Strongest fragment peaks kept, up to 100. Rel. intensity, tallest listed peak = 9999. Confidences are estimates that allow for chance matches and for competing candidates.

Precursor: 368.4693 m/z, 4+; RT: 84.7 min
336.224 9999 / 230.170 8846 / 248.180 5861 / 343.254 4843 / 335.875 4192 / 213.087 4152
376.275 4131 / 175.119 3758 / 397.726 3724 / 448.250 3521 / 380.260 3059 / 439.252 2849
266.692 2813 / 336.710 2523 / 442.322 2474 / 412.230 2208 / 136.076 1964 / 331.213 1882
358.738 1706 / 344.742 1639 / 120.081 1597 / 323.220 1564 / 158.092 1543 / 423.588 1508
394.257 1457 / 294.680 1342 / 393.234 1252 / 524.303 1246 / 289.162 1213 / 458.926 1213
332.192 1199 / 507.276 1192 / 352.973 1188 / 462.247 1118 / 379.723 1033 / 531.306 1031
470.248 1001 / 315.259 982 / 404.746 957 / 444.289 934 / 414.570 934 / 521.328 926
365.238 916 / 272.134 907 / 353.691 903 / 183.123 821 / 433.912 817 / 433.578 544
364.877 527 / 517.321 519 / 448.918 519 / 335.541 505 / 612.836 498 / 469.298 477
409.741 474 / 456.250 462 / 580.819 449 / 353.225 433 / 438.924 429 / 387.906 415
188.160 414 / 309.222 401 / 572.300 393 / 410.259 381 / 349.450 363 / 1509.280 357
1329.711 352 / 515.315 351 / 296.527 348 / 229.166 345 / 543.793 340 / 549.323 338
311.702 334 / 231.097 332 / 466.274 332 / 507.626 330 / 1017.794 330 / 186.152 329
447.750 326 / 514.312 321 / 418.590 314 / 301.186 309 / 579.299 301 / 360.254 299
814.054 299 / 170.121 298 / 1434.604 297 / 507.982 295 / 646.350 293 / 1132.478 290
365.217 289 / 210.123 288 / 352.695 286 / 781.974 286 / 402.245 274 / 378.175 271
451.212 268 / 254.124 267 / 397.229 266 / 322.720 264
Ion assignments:
| m/z | ion |
|---|---|
| 175.12 | y1 +R |
| 266.69 | y2++ +K(tmt) |
| 331.21 | y3++ +E |
| 404.75 | y4++ +F |
| 393.23 | b1 +(tmt)-Y |
| 507.28 | b2 +N |
| 332.19 | b3++ +R |
| 470.25 | b5++ +FE |
| 158.09 | y1-NH3 |
| 531.31 | y6-NH3++ |
| 646.35 | b3-NH3 |
| 365.24 | a1 |
| 120.08 | imm. F |
| 136.08 | imm. Y |
| 230.17 | tag ion |
Match: (tmt)-YNRFEK(tmt)R [very strong, 99%]
Mods: a TMT 6/10/11-plex tag on the N-terminus and a TMT 6/10/11-plex tag on K6; Explained intensity: 24%; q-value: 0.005; Source protein: Small ribosomal subunit protein uS17 (RPS11, P62280); Position in protein: 99-105; Protein's organism: Homo sapiens

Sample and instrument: Organism of origin: Homo sapiens. Sample conditions: material: lung tissue; clinical group: never-smoker lung adenocarcinoma without EGFR or ALK alteration; extract: tryptic peptides, high-pH reversed-phase fraction, global proteome; fraction: 11. Digestion of the proteins employed trypsin. Fragmentation was carried out by HCD, with Q Exactive as the instrument.